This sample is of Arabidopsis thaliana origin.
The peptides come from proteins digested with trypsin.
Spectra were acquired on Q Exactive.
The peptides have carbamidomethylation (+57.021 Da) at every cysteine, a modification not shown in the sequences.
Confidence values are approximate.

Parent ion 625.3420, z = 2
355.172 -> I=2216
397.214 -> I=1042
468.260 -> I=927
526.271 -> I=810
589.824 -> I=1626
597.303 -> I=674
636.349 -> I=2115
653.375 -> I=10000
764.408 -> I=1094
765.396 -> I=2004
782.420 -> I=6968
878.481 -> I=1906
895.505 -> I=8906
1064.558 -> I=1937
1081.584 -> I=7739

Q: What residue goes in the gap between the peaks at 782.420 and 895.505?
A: The spacing comes out at 113.085. That corresponds to leucine or isoleucine (L/I), residue mass 113.084.

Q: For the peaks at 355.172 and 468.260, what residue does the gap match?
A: Difference 113.088, in line with leucine or isoleucine (L/I) (residue mass 113.084).

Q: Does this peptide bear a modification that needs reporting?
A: No, none to report.

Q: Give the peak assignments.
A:
653.38  y6
782.42  y7
895.51  y8
1081.58  y9
589.82  y10^2+
355.17  b3
468.26  b4
597.30  b5
636.35  y6-NH3
764.41  y7-H2O
765.40  y7-NH3
878.48  y8-NH3
1064.56  y9-NH3
526.27  internal-PWLE

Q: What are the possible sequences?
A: APWLEPLRGPN
Confidence: 99%